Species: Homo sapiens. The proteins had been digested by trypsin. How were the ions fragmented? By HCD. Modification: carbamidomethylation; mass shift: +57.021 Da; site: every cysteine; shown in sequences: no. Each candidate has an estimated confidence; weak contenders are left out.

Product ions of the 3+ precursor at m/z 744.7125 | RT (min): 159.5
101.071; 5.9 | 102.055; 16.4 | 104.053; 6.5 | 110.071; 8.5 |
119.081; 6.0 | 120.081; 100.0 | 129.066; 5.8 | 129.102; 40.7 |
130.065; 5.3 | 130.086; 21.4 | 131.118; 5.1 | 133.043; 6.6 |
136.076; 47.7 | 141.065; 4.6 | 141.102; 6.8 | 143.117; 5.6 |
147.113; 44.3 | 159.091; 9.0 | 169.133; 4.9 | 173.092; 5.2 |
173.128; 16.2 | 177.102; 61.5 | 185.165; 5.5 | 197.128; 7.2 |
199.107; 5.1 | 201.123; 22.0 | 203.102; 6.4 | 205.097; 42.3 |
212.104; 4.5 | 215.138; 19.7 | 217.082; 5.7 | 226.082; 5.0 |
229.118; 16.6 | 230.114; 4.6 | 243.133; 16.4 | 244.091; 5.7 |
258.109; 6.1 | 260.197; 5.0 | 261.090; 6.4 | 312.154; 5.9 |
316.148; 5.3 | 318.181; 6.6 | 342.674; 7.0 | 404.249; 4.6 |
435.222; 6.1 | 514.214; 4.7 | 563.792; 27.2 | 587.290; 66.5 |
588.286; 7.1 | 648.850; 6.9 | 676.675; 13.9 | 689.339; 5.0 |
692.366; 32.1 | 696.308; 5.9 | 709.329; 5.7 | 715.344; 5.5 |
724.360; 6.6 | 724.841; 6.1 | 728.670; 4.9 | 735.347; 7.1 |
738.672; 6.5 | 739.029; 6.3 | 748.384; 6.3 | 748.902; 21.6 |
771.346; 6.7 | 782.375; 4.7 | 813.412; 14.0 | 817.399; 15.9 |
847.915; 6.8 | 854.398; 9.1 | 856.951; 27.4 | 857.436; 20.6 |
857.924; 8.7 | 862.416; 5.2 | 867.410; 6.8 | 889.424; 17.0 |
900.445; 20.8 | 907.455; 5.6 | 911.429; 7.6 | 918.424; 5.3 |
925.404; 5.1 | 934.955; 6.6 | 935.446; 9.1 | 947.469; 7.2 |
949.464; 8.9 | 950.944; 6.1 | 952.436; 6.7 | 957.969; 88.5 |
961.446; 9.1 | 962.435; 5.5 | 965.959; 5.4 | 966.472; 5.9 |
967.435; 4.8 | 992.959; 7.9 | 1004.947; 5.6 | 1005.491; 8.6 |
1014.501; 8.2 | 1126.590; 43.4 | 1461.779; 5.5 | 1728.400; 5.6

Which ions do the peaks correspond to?
147.11 is y1+, 260.20 is y2+, 404.25 is y4+, 1126.59 is y11+, 563.79 is y11++, 648.85 is y13++, 692.37 is y14++, 748.90 is y15++, 856.95 is y17++, 900.45 is y18++, 957.97 is y19++, 1014.50 is y20++, 676.68 is y20+++, 205.10 is b2+, 318.18 is b3+, 129.10 is y1-H2O+, 130.09 is y1-NH3+, 949.46 is y19-NH3++, 1005.49 is y20-H2O++, 918.42 is b9-H2O+, 934.96 is b19-NH3++, 177.10 is a2+, 739.03 is parent-NH3+++, 101.07 is internal-AG-CO, 129.07 is internal-AG, 173.13 is internal-LS-CO, 201.12 is internal-LS, 215.14 is internal-EL-CO, 217.08 is internal-SE, 229.12 is internal-LN(deam), 243.13 is internal-EL, 316.15 is internal-LN(deam)S, 102.06 is imm E, 120.08 is imm F

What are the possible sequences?
GFLN(deam)SSELSGLPAGPDREGSLK
Estimated confidence: 0.90
Alternative assignments: GFLNSSELSGLPAGPDREGSLK via the M+1 peak, 0.10
A deamidated peptide is hard to tell from a heavier isotope of the unmodified one.